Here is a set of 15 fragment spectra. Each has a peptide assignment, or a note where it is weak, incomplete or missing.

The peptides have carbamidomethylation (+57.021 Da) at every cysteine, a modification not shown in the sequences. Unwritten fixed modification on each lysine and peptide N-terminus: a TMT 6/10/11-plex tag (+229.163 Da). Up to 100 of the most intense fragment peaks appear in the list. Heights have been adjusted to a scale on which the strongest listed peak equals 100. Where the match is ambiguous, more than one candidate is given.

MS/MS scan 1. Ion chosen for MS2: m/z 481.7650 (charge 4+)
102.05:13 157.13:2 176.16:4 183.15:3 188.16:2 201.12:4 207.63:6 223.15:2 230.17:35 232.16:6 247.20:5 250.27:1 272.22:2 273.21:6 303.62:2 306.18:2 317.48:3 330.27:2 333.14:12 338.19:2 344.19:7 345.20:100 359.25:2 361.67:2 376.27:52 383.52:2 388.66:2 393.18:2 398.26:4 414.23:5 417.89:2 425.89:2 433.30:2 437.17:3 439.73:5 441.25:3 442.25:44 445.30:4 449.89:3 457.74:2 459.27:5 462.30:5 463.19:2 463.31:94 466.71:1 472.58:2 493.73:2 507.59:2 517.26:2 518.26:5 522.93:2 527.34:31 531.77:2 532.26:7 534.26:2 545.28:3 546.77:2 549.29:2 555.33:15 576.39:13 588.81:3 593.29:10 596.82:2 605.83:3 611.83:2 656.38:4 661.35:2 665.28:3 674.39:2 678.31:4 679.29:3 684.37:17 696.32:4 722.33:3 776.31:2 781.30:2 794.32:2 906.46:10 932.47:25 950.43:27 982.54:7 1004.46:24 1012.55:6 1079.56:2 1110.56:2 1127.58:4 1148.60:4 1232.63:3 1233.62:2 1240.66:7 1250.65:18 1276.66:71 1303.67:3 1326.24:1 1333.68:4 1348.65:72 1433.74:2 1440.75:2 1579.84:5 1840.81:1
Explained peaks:
mz,ion
345.20,b1+
463.31,y2+
1348.65,b10+
376.27,y1+
442.25,b2+
230.17,cleaved tag
527.34,a3+
950.43,b6+
684.37,b4+
555.33,b3+
576.39,y3+
102.05,imm E
1240.66,y9+
232.16,y2++
1579.84,y12+
1127.58,y8+
656.38,a4+
445.30,y2-H2O+
201.12,int IS
437.17,int D[+37.9469]LIG
611.83,y9-H2O++
1110.56,y8-NH3+
674.39,y4-NH3+
223.15,y2-H2O++
1233.62,b9+
359.25,y1-NH3+
Top hit: DPIELDLIGDISK with a calcium ion in place of two protons (+37.947 Da) (unlocalised)
Posterior probability: 90%
Could also be: none

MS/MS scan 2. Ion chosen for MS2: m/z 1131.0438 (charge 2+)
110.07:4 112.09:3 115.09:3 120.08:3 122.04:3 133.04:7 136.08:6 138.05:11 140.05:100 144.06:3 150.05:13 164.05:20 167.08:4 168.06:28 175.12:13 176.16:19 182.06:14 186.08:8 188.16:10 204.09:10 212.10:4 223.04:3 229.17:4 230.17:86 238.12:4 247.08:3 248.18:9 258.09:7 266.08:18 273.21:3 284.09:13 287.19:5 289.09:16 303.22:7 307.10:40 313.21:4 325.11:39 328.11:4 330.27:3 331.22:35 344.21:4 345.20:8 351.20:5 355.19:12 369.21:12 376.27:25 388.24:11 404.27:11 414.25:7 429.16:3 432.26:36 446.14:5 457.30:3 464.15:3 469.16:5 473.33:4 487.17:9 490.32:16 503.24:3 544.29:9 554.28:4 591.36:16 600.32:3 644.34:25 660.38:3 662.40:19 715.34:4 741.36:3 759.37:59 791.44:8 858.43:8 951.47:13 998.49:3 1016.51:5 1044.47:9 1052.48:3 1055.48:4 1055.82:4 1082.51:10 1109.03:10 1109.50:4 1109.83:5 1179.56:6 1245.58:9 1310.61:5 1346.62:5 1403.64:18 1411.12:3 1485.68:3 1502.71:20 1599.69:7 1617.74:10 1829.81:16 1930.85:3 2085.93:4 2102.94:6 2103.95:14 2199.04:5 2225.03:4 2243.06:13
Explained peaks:
mz,ion
230.17,cleaved tag
759.37,b5+
331.22,b1+
644.34,b4+
376.27,y1+
1502.71,y11+
662.40,y4+
1403.64,y10+
591.36,y3+
490.32,y2+
951.47,y6+
1082.51,y7+
1617.74,y12+
1245.58,y8+
858.43,b6+
791.44,y5+
303.22,a1+
1599.69,b12+
133.04,imm C(cam)
136.08,imm Y
1179.56,b9+
1310.61,b10+
1016.51,b8+
1346.62,y9+
998.49,b8-H2O+
1485.68,y11-NH3+
429.16,int AP[+15.9949]ED
1930.85,y15+
741.36,b5-H2O+
Top hit: TAP[+15.9949]EDVGTYMCEATNK
Posterior probability: 70%
Could also be: something unlisted (confidence 30%)

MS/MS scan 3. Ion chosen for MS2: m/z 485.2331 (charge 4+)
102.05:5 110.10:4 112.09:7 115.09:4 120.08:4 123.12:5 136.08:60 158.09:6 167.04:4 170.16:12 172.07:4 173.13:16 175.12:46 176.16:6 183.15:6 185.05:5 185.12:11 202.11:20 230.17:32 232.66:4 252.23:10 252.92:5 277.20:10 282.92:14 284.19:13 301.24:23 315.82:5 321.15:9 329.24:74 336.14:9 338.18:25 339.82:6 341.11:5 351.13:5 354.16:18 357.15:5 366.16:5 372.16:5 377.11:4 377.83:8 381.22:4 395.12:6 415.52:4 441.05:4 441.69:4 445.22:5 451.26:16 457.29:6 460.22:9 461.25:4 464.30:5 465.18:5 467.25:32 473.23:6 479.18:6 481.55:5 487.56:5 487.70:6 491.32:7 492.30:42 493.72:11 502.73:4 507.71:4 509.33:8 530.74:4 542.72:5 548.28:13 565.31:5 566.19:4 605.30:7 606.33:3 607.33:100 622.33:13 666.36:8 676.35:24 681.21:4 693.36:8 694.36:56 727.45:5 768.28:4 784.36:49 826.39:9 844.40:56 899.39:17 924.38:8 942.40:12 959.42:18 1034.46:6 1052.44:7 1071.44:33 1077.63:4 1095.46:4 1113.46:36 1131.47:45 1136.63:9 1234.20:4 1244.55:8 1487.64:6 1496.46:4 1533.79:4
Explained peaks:
mz,ion
607.33,b3+
329.24,b1+
136.08,imm Y
694.36,b4+
175.12,y1+
1131.47,y10+
492.30,b2+
1113.46,y10-H2O+
230.17,cleaved tag
338.18,y2+
676.35,b4-H2O+
301.24,a1+
959.42,y8+
451.26,y3+
622.33,y5+
548.28,y4-NH3+
942.40,y8-NH3+
321.15,y2-NH3+
693.36,y6+
666.36,a4+
1244.55,y11+
605.30,y5-NH3+
112.09,imm R-NH3
1487.64,b12+
158.09,y1-NH3+
395.12,int D[+37.9469]LAG
565.31,y4+
464.30,a2+
172.07,int GN
Top hit: VYDSLGDDLAGNLYR, carrying a calcium ion in place of two protons (+37.947 Da) at an undetermined site
Posterior probability: 90%
Could also be: none

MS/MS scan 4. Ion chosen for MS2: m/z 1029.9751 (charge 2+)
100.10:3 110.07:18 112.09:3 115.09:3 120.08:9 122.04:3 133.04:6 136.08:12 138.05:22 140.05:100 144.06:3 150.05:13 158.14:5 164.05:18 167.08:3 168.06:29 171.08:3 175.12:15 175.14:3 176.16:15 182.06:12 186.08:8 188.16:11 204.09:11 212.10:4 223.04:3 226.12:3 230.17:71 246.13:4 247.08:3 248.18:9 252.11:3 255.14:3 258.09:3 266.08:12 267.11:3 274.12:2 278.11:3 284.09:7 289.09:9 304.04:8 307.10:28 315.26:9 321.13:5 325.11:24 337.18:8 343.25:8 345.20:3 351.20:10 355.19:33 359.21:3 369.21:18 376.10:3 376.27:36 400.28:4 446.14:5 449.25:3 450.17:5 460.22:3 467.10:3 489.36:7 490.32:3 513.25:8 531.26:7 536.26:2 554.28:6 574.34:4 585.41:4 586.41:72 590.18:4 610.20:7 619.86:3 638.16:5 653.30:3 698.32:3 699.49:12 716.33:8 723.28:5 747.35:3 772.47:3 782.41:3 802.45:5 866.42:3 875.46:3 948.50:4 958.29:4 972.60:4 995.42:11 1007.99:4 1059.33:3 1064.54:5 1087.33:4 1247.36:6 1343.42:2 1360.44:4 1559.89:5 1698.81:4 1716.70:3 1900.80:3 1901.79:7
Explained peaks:
mz,ion
230.17,cleaved tag
175.12,y1+
995.42,y8+
120.08,imm F
315.26,a1+
343.25,b1+
133.04,imm C(cam)
802.45,b6+
1064.54,b8+
574.34,b4+
400.28,b2+
112.09,imm R-NH3
1716.70,y15+
Top hit: IGSSVEFDCCAVGCIR
Posterior probability: 35%
Could also be: something unlisted (confidence 65%)

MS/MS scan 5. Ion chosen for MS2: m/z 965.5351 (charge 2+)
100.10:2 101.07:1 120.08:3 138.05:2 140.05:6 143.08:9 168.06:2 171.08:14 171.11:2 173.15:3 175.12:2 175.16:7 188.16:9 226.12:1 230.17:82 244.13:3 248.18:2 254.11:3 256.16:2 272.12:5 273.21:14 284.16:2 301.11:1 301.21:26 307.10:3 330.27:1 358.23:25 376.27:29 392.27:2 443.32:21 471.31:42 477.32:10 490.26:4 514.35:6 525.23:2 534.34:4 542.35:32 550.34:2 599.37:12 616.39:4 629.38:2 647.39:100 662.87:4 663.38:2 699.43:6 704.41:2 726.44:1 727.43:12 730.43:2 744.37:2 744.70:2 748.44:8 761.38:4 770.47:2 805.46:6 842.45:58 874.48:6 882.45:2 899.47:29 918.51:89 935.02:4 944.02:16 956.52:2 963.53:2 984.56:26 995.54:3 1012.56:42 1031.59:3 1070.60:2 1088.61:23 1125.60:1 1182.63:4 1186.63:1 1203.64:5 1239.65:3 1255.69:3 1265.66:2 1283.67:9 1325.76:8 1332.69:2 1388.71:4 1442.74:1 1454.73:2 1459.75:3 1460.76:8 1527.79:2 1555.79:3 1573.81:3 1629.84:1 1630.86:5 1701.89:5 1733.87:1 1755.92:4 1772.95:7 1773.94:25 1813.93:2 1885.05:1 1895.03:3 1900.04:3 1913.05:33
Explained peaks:
mz,ion
647.39,y4+
918.51,y7+
230.17,cleaved tag
842.45,b7+
471.31,b3+
1012.56,b9+
542.35,b4+
376.27,y1+
899.47,b8+
984.56,a9+
301.21,b1+
358.23,b2+
1088.61,y9+
443.32,a3+
171.08,int P[+15.9949]G
273.21,a1+
727.43,b6+
599.37,b5+
477.32,y2+
143.08,int P[+15.9949]G-CO
1283.67,b12+
748.44,y5+
699.43,a6+
805.46,y6+
514.35,a4+
1203.64,y10+
272.12,int P[+15.9949]GT
534.34,y3+
1182.63,b11+
1388.71,y12+
1459.75,y13+
1031.59,y8+
995.54,b9-NH3+
1255.69,a12+
254.11,int P[+15.9949]GT-H2O
171.11,int GL
1265.66,b12-H2O+
284.16,int GLP[+15.9949]
1070.60,y9-H2O+
956.52,p-H2O++
730.43,y5-H2O+
629.38,y4-H2O+
882.45,b8-NH3+
301.11,int GQD
1442.74,y13-NH3+
101.07,imm Q
1125.60,b10+
Top hit: AGLAGQDGLP[+15.9949]GTP[+15.9949]GTK
Posterior probability: 75%
Could also be: something unlisted (confidence 25%)

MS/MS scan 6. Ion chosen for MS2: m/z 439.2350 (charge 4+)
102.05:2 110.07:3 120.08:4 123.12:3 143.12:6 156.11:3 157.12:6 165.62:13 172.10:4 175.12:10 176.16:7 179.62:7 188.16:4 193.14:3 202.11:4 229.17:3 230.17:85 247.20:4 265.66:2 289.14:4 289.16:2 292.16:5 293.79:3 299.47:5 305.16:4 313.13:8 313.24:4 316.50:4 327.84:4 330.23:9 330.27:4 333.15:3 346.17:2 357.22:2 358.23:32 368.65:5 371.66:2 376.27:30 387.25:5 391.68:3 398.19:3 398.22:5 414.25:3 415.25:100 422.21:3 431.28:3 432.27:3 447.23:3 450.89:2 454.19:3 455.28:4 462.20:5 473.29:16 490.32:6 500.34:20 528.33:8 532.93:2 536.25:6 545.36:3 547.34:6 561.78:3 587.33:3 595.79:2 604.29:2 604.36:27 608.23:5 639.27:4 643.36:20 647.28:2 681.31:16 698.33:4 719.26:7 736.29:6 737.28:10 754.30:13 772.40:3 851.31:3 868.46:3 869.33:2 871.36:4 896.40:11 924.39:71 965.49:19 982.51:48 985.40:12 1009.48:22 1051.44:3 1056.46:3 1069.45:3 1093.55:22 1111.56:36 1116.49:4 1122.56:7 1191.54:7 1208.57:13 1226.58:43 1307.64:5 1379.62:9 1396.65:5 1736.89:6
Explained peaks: none
Top hit: no peptide assigned

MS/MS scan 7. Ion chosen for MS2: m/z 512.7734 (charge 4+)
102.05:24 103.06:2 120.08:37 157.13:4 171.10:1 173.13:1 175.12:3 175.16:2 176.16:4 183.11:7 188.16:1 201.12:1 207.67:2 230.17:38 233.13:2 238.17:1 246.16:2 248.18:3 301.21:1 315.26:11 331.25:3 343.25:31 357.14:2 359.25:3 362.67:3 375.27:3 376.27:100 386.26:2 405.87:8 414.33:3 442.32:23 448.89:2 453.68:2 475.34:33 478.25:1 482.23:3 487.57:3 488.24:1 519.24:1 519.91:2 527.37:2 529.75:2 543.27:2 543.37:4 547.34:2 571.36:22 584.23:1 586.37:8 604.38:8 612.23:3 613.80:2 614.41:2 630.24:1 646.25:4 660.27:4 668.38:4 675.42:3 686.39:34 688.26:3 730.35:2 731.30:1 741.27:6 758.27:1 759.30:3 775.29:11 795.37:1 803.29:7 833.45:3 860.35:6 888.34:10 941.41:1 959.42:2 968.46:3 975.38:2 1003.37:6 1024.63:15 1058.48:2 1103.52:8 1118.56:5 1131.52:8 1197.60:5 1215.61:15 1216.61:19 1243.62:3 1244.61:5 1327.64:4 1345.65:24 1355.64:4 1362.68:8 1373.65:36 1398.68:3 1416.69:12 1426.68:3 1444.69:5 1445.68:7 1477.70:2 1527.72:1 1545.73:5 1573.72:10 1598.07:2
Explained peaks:
mz,ion
376.27,y1+
230.17,cleaved tag
120.08,imm F
1373.65,b9+
686.39,b4+
475.34,y2+
343.25,b1+
1345.65,y9-NH3+
102.05,imm E
442.32,b2+
571.36,b3+
1216.61,y8+ isotope
1215.61,y8+
1416.69,a10+
315.26,a1+
1573.72,b11+
586.37,y3-H2O+
604.38,y3+
1362.68,y9+
1445.68,b10+ isotope
741.27,int PYIE[+37.9469]AE
1545.73,a11+
1118.56,y7+
1444.69,b10+
1197.60,y8-H2O+
1355.64,b9-H2O+
543.37,a3+
668.38,b4-H2O+
359.25,y1-NH3+
414.33,a2+
1426.68,b10-H2O+
675.42,y4+
833.45,b5+
612.23,int PYIE[+37.9469]A
1477.70,y10+
730.35,y10-H2O++
478.25,y6++
795.37,y11-NH3++
238.17,y2++
Top hit: LVEDFPYIEAEVK, carrying a calcium ion in place of two protons (+37.947 Da) at an undetermined site
Posterior probability: 90%
Could also be: none

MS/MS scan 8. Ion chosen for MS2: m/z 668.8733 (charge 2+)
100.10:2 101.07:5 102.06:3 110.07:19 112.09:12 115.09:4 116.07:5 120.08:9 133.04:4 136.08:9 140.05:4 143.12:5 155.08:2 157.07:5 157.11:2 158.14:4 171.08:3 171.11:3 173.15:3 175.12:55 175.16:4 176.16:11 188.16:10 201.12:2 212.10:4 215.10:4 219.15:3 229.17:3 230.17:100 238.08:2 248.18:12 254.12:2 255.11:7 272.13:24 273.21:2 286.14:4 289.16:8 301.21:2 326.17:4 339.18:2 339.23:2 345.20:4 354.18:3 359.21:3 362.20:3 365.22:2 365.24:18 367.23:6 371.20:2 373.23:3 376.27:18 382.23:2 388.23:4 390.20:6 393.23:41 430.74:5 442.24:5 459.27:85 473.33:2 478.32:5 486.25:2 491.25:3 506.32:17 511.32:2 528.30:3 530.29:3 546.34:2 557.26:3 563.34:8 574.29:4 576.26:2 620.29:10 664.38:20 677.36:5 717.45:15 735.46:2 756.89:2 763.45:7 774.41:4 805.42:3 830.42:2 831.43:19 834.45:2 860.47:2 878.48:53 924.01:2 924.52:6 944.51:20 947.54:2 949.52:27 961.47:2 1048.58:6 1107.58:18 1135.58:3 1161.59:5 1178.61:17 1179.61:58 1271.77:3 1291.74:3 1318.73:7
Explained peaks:
mz,ion
230.17,cleaved tag
459.27,y4+
175.12,y1+
878.48,b6+
393.23,b1+
949.52,b7+
272.13,y2-NH3+
944.51,y9+
664.38,b4+
831.43,y8+
365.24,a1+
506.32,b2+
112.09,imm R-NH3
136.08,imm Y
563.34,b3+
289.16,y2+
763.45,b5+
1048.58,b8+
442.24,y4-NH3+
478.32,a2+
143.12,int LG-CO
388.23,y3+
286.14,int VDA
574.29,y5+
215.10,int VD
774.41,y7+
171.11,int LG
557.26,y5-NH3+
735.46,a5+
371.20,y3-NH3+
201.12,int TV
157.11,y1-H2O+
860.47,b6-H2O+
Top hit: YLGTVDAVNR
Posterior probability: 99%
Could also be: none

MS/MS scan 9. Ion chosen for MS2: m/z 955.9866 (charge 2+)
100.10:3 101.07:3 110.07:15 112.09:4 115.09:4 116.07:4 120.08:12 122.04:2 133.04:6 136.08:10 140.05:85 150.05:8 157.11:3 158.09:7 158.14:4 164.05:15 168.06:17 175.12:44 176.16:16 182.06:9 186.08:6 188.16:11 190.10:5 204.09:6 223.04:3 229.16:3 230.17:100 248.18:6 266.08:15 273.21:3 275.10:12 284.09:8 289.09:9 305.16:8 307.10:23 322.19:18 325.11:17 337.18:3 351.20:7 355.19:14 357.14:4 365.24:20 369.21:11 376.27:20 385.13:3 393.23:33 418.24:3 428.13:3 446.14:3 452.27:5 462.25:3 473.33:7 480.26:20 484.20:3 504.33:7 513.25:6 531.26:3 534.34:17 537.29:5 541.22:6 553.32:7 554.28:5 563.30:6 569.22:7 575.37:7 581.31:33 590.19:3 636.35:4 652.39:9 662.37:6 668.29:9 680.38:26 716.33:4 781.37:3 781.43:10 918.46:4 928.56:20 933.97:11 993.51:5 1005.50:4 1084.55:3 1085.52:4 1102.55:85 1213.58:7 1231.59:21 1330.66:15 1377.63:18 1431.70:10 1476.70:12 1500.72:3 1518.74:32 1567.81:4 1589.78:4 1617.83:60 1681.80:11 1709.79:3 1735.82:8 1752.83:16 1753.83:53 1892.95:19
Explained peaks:
mz,ion
230.17,cleaved tag
1102.55,y10+
175.12,y1+
393.23,b1+
581.31,b3+
1518.74,y14+
680.38,b4+
1231.59,y11+
480.26,b2+
365.24,a1+
322.19,y2+
1377.63,b11+
534.34,y4+
1330.66,y12+
266.08,int N[-17.0265]GE-H2O
1476.70,b12+
120.08,imm F
1431.70,y13+
136.08,imm Y
652.39,a4+
305.16,y2-NH3+
284.09,int N[-17.0265]GE
553.32,a3+
569.22,int PSTN[-17.0265]GE
158.09,y1-NH3+
1213.58,y11-H2O+
563.30,b3-H2O+
662.37,b4-H2O+
993.51,b7+
452.27,a2+
1085.52,y10-NH3+
112.09,imm R-NH3
1005.50,y9+
918.46,y8+
1589.78,b13+
1500.72,y14-H2O+
157.11,y1-H2O+
1084.55,y10-H2O+
385.13,int TN[-17.0265]GE
462.25,b2-H2O+
418.24,y3-NH3+
Top hit: YSTVEPSTN[-17.0265]GEVIFR
Posterior probability: 70%
Could also be: something unlisted (confidence 30%)

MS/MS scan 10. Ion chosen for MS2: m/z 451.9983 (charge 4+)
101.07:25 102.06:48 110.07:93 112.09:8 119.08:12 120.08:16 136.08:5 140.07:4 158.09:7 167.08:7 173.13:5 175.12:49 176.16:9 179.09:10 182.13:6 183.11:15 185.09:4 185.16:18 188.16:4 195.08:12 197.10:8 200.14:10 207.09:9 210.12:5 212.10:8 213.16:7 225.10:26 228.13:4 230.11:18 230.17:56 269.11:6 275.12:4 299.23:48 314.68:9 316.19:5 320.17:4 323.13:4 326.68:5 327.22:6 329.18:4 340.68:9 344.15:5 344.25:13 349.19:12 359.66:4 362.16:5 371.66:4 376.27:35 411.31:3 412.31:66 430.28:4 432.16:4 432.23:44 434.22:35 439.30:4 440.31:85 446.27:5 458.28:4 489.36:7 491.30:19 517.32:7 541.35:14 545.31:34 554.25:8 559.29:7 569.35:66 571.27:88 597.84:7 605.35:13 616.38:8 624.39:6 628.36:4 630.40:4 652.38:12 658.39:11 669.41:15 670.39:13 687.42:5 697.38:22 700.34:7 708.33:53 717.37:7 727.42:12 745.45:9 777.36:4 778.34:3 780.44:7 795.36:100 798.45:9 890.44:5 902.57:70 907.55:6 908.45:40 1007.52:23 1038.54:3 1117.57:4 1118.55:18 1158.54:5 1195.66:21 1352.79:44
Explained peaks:
mz,ion
795.36,y6+
110.07,imm H
571.27,y4+
440.31,b2+
569.35,b3+
412.31,a2+
230.17,cleaved tag
708.33,y5+
175.12,y1+
299.23,a1+
102.06,imm E
908.45,y7+
434.22,y3+
225.10,int SH
101.07,imm Q
1007.52,y8+
185.16,int VI-CO
230.11,int TQ
1118.55,y9-NH3+
541.35,a3+
670.39,b4+
652.38,b4-H2O+
200.14,int QV-CO
798.45,b5+
207.09,int SH-H2O
212.10,int TQ-H2O
554.25,y4-NH3+
197.10,int SH-CO
112.09,imm R-NH3
213.16,int VI
780.44,b5-H2O+
158.09,y1-NH3+
559.29,y9-H2O++
269.11,int HM
327.22,b1+
344.15,int SHH-H2O
890.44,y7-H2O+
362.16,int SHH
1117.57,y9-H2O+
777.36,y6-H2O+
228.13,int QV
275.12,int HH
329.18,int TQV
778.34,y6-NH3+
Top hit: PIETQVISHHMQR
Posterior probability: 99%
Could also be: none

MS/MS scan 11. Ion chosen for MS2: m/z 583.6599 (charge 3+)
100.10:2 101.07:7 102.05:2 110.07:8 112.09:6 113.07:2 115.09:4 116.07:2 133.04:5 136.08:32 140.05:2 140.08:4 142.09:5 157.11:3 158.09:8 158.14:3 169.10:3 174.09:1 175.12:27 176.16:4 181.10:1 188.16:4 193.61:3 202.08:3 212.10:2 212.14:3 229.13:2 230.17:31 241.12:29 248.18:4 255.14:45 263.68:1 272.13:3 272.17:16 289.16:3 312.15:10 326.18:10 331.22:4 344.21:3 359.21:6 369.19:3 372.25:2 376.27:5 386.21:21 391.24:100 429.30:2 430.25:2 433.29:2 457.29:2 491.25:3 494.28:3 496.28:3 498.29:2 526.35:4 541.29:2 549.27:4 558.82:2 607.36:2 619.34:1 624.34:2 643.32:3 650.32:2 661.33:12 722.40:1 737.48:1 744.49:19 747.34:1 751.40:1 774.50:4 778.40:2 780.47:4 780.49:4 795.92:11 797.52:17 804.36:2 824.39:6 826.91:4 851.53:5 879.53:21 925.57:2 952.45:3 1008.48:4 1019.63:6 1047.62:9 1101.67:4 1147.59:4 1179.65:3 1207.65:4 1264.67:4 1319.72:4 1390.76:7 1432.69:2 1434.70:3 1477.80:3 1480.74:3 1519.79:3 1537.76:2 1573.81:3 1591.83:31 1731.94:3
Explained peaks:
mz,ion
255.14,y2-NH3+
136.08,imm Y
230.17,cleaved tag
175.12,y1+
797.52,y5+
272.17,y2+
661.33,b5+
158.09,y1-NH3+
1390.76,y11+
101.07,imm Q
112.09,imm R-NH3
824.39,b6+
359.21,b1+
526.35,int PAK
1319.72,y10+
331.22,a1+
780.49,y5-NH3+
952.45,b7+
157.11,y1-H2O+
643.32,b5-H2O+
1477.80,b10+
102.05,imm E
430.25,b2+
925.57,y6+
Top hit: EASGSYQPAKPR
Posterior probability: 99%
Could also be: none

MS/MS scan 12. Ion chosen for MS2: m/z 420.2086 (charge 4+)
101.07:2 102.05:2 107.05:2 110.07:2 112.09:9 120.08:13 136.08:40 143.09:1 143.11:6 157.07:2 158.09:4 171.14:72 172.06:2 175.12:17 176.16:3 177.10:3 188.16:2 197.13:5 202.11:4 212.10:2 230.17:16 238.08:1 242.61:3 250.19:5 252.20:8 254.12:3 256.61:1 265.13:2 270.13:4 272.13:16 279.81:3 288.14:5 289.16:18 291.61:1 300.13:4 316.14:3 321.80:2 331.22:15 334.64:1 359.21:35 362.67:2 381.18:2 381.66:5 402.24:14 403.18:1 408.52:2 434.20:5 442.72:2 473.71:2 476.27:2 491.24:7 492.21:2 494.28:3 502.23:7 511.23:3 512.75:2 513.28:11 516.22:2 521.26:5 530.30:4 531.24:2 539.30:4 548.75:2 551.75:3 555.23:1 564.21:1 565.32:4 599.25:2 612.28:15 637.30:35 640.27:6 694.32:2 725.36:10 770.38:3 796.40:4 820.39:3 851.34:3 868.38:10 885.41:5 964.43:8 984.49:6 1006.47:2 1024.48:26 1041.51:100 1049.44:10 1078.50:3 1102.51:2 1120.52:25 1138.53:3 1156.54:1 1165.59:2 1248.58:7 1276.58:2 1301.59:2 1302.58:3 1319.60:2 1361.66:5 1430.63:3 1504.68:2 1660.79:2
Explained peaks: none
Top hit: none found

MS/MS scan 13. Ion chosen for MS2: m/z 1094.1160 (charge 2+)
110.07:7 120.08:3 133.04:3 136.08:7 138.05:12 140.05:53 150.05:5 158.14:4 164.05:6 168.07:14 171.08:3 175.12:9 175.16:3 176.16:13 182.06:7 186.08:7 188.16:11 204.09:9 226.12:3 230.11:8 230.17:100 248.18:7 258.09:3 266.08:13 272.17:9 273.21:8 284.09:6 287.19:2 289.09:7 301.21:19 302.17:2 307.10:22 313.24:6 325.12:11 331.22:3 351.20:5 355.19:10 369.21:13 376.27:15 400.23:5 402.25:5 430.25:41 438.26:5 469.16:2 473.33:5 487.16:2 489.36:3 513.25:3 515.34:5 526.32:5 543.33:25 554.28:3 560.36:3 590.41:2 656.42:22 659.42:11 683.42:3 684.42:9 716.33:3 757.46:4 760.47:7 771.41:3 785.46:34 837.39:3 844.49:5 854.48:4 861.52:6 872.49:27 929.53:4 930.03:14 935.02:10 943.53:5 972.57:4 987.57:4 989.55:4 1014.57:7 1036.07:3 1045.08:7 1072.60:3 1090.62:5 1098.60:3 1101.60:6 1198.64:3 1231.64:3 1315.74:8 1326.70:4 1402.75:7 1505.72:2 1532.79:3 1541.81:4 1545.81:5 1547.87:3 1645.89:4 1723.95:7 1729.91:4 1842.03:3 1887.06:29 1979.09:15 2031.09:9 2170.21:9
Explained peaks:
mz,ion
230.17,cleaved tag
430.25,b2+
785.46,b5+
872.49,b6+
543.33,b3+
656.42,b4+
301.21,b1+
659.42,y4+
935.02,b13-NH3++
1315.74,y10+
273.21,a1+
1402.75,y11+
760.47,y5+
861.52,y6+
402.25,a2+
1090.62,y8+
515.34,a3+
943.53,b13++
844.49,y6-NH3+
854.48,b6-H2O+
757.46,a5+
972.57,y7-NH3+
1326.70,b10+
1198.64,b9+
560.36,int TTK
1072.60,y8-H2O+
302.17,y3+
Top hit: AEILESPQTQTTKPSV
Posterior probability: 99%
Could also be: none

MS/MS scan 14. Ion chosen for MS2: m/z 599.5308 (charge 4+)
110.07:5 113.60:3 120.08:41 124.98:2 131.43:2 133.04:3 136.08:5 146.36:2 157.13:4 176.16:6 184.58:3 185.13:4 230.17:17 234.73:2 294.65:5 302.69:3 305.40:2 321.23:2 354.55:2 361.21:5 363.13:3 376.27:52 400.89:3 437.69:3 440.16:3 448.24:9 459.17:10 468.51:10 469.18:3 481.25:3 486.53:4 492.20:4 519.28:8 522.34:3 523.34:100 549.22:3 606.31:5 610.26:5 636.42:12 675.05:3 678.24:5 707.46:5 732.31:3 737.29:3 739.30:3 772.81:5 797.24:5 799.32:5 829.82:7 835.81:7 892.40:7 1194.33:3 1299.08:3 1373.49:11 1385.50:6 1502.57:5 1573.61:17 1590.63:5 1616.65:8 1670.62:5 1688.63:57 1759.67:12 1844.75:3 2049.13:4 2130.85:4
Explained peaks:
mz,ion
523.34,y2+
1688.63,b15+
376.27,y1+
120.08,imm F
1573.61,b14+
230.17,cleaved tag
1759.67,b16+
636.42,y3+
448.24,b2+
519.28,b3+
892.40,b8+
1385.50,b12-H2O+
606.31,b4+
707.46,y4+
1670.62,b15-H2O+
361.21,b1+
1502.57,b13+
185.13,int AI
157.13,int AI-CO
133.04,imm C(cam)
Top hit: MSASGGGDCPESVADAIFK with a calcium ion in place of two protons (+37.947 Da); the site is not settled
Posterior probability: 90%
Could also be: none

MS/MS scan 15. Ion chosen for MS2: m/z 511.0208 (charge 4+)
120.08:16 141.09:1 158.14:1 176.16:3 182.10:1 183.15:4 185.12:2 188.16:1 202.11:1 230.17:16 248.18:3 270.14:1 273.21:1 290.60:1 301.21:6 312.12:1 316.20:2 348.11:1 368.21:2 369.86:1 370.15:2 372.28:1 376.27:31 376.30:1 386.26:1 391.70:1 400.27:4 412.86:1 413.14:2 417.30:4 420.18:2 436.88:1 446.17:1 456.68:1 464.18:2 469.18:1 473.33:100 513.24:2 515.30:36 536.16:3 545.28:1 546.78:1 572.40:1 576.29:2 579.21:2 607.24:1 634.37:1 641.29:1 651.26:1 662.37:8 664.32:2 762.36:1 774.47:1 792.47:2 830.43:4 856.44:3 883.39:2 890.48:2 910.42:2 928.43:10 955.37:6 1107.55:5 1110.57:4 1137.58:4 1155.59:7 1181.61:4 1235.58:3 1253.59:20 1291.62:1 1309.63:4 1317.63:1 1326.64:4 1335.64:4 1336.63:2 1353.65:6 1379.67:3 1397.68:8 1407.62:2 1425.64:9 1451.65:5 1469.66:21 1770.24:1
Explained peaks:
mz,ion
473.33,y2+
515.30,b3+
376.27,y1+
1469.66,b11+
1253.59,b9+
230.17,cleaved tag
120.08,imm F
928.43,b6+
662.37,b4+
301.21,b1+
1451.65,b11-H2O+
400.27,b2+
1235.58,b9-H2O+
910.42,b6-H2O+
1336.63,b10-H2O+
572.40,y3+
634.37,a4+
372.28,a2+
273.21,a1+
Top hit: AVDFLDPIDTDVPK and a calcium ion in place of two protons (+37.947 Da), position not fixed by the fragments
Posterior probability: 90%
Could also be: none

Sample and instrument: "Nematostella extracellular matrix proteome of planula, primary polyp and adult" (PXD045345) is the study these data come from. This sample is of Nematostella vectensis origin. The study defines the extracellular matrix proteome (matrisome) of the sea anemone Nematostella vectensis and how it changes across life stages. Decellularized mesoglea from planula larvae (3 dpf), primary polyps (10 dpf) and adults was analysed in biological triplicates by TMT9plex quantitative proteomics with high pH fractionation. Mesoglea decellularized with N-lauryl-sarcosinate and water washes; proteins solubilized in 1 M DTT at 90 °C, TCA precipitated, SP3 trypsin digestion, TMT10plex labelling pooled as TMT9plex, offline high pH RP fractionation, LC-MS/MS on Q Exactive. The sample was digested using trypsin. Acquisition instrument: Q Exactive.